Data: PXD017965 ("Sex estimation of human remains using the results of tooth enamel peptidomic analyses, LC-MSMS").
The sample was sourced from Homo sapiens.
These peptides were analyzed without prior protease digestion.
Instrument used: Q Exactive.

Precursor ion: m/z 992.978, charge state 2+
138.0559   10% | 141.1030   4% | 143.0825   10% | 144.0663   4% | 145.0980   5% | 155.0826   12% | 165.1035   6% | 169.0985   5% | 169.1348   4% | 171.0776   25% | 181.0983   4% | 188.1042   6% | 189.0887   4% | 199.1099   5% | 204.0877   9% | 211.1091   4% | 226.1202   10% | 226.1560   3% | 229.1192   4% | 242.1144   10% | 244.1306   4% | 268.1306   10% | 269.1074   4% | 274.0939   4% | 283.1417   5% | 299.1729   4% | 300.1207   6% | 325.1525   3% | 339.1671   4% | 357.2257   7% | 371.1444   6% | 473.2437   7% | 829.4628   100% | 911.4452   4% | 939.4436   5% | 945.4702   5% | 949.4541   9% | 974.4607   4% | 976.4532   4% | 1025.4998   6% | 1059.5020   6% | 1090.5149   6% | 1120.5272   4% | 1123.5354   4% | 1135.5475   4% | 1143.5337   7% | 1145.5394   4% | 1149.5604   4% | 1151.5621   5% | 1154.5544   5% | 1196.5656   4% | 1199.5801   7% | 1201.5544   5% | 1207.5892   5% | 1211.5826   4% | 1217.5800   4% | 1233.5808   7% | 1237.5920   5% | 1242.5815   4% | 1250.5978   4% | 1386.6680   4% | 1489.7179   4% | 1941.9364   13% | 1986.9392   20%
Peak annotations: no ion series assigned
Rank 1: unknown